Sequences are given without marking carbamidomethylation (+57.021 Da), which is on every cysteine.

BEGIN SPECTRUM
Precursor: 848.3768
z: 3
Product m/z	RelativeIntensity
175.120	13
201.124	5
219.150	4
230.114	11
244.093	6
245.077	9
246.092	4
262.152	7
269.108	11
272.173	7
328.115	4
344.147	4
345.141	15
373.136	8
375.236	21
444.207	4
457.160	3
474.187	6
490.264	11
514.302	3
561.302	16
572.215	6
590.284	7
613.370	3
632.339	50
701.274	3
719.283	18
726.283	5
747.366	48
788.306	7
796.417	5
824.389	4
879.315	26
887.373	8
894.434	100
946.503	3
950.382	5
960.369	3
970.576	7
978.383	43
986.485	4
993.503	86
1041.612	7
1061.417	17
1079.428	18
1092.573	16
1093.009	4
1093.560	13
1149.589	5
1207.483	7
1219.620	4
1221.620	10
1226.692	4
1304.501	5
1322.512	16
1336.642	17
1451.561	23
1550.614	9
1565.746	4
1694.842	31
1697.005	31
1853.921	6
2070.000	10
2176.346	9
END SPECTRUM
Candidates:
#1 MHSSEFCVTQDEVVFDAADISR 99%
Cleavages seen: 18 of 21
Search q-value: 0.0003
Protein match: Inosamine-phosphate amidinotransferase 1 (strB1, A0ABY3ZDF8)
Peak labels: 175.12 -> y1, 201.12 -> int. VT, 230.11 -> int. TQ, 244.09 -> int. QD, 245.08 -> int. DE, 262.15 -> y2, 269.11 -> b2, 344.15 -> int. DEV, 345.14 -> int. TQD, 373.14 -> int. QDE, 375.24 -> y3, 444.21 -> int. VTQD, 474.19 -> int. TQDE, 490.26 -> y4, 561.30 -> y5, 572.22 -> b5, 632.34 -> y6, 701.27 -> b6-H2O, 719.28 -> b6, 726.28 -> b12^2, 747.37 -> y7, 879.32 -> b7, 894.43 -> y8, 960.37 -> b8-H2O, 978.38 -> b8, 993.50 -> y9, 1061.42 -> b9-H2O, 1079.43 -> b9, 1092.57 -> y10, 1207.48 -> b10, 1221.62 -> y11, 1304.50 -> b11-H2O, 1322.51 -> b11, 1336.64 -> y12, 1451.56 -> b12, 1565.75 -> y14

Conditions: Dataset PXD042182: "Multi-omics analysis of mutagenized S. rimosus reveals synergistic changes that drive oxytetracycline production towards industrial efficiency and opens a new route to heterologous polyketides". The sample under study is from Streptomyces rimosus subsp. rimosus. Recorded for this sample: material: cells. Digested with trypsin. For these measurements the instrument was Q Exactive HF. Note that fragments of known charge are reported as if singly charged.